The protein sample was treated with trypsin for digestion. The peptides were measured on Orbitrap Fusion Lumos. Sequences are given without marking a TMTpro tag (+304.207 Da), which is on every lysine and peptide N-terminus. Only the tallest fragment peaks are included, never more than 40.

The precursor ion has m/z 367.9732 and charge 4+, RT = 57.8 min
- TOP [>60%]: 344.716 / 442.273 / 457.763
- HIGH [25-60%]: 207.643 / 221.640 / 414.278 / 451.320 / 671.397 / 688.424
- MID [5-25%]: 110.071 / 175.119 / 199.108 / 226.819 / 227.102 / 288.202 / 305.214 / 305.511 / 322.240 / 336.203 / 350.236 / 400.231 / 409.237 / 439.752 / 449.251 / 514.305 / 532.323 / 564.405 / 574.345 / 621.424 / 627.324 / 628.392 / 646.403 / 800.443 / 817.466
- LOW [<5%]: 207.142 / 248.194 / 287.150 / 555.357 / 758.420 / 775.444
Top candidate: HLPEPFRIR
Estimated probability: 99%
Other possibilities: n/a
Molecular formula: C62[13C]7H110N18[15N]2O15 | Calculated mass: 1467.8635 Da | Precursor error: +0.1 ppm | Share of listed intensity explained: 78% | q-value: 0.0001 | Neutral mass: 1467.864 Da | Order taken from the database: F6-R7
Matched peaks: 457.76: y7^2, 344.72: y5^2, 442.27: b1, 414.28: a1, 671.40: y5-NH3, 688.42: y5, 221.64: b1^2, 199.11: int PE-CO, 305.21: whole tag, 336.20: y5-NH3^2, 514.31: y8^2, 110.07: imm. H, 227.10: int PE, 175.12: y1, 409.24: y6^2, 574.35: y4-NH3, 400.23: y6-H2O^2, 288.20: y2, 449.25: y7-NH3^2, 305.51: y7^3, 439.75: b5^2, 627.32: int PEPFR, 817.47: y6, 800.44: y6-NH3, 555.36: b2